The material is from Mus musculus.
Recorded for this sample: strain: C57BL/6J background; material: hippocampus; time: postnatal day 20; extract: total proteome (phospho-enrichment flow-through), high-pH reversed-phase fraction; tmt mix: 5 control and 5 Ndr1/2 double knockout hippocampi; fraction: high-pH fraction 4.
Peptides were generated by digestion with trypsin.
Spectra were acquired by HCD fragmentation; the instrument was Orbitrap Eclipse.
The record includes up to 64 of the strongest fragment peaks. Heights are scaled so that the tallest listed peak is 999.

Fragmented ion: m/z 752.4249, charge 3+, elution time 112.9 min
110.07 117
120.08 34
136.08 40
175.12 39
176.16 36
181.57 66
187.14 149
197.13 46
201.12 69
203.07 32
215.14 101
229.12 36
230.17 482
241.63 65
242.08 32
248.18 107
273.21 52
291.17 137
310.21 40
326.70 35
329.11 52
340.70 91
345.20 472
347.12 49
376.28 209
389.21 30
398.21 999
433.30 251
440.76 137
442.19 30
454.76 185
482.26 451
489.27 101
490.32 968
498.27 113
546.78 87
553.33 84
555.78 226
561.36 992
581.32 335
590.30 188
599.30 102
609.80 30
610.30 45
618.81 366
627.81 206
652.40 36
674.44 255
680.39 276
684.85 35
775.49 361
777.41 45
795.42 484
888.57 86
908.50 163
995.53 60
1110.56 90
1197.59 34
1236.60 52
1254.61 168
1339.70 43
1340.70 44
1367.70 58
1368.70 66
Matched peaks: 376.28 (y1 +K(+229.16)); 433.30 (y2 +G); 490.32 (y3 +G); 561.36 (y4 +A); 674.44 (y5 +I); 775.49 (y6 +T); 888.57 (y7 +I); 345.20 (b1 +(+229.16)-N(+0.98)); 482.26 (b2 +H); 241.63 (b2^2+); 581.32 (b3 +V); 291.17 (b3^2+); 680.39 (b4 +V); 340.70 (b4^2+); 795.42 (b5 +D); 398.21 (b5^2+); 908.50 (b6 +I); 454.76 (b6^2+); 995.53 (b7 +S); 498.27 (b7^2+); 1110.56 (b8 +D); 555.78 (b8^2+); 1197.59 (b9 +S); 599.30 (b9^2+); 1254.61 (b10 +G); 627.81 (b10^2+); 1367.70 (b11 +L); 777.41 (b5-18); 389.21 (b5-18^2+); 489.27 (b7-18^2+); 546.78 (b8-18^2+); 590.30 (b9-18^2+); 1236.60 (b10-18); 618.81 (b10-18^2+); 553.33 (a3); 652.40 (a4); 1339.70 (a11); 187.14 (int(IT-28)); 197.13 (int(IT-18)); 201.12 (int(IS)); 203.07 (int(SD)); 215.14 (int(IT)); 229.12 (int(DI)); 347.12 (int(SDSG)); 110.07 (imm H); 230.17 (cleaved tag); 1340.70 (a11 M+1); 1368.70 (b11 M+1)
Putative peptide: (+229.16)-N(+0.98)HVVDISDSGLITIAGGK(+229.16)
Match confidence: high
Other contenders: none found
Molecular formula: C93[13C]8H169N23[15N]2O32
Monoisotopic mass: 2254.2575 Da
Error: -2.0 ppm
Backbone bonds with an ion: 17 of 17
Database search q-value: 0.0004
Protein match: Glycerol-3-phosphate dehydrogenase, mitochondrial (Gpd2, Q64521)
Species: Mus musculus
Measured neutral mass: 2254.253 Da